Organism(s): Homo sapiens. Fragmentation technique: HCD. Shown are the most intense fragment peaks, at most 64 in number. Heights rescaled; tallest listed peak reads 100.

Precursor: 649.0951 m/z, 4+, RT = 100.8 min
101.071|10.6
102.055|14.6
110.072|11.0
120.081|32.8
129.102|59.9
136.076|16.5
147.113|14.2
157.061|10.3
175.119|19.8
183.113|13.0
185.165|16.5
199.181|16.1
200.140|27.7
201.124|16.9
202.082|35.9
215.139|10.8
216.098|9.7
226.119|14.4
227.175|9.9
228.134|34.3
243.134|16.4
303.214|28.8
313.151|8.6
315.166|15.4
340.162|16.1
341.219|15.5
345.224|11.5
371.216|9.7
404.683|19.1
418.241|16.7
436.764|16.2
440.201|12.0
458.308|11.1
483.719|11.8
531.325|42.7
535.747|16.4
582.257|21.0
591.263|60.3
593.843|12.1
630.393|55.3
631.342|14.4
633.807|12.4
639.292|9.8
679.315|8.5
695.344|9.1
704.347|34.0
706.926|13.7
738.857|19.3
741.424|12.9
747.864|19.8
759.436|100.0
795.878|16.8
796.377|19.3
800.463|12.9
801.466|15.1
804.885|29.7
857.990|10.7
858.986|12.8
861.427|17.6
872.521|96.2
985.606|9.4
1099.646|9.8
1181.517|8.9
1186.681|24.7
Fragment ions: y1 +K (147.113) | y2 +R (303.214) | y3 +D (418.241) | y4 +L (531.325) | y5 +V (630.393) | y6 +E (759.436) | y7 +L (872.521) | y7++ (436.764) | y8 +I (985.606) | y9 +N (1099.646) | y10 +S (1186.681) | y10++ (593.843) | y12++ +LL (706.926) | y15++ +SSQ (857.990) | b2 +SN (202.082) | b6 (679.315) | b6++ (340.162) | b7++ +E (404.683) | b8++ +A (440.201) | b9++ +S (483.719) | b11 +SQ (1181.517) | b11++ (591.263) | b13++ +LL (704.347) | b14++ +S (747.864) | b15++ +N (804.885) | b16++ +I (861.427) | y1-H2O (129.102) | y6-H2O (741.424) | y6-H2O++ (371.216) | b3-NH3 (313.151) | b11-H2O++ (582.257) | b12-NH3++ (639.292) | b13-H2O++ (695.344) | b14-H2O++ (738.857) | b15-H2O++ (795.878) | b15-NH3++ (796.377) | int(LS-H2O) (183.113) | int(LL-CO) (199.181) | int(NI-CO) (200.140) | int(LS) (201.124) | int(LE-CO) (215.139) | int(SQ) (216.098) | int(LL) (227.175) | int(NI) (228.134) | int(LE) (243.134) | int(LSN) (315.166) | int(NIL) (341.219) | Imm-Q (101.071) | Imm-E (102.055) | Imm-H (110.072)
Candidate: SNKPDHEASSQLLSNILEVLDRK (almost certain)
PTMs: none; Monoisotopic mass: 2592.3507 Da; Mass error: +0.2 ppm; Organism: Homo sapiens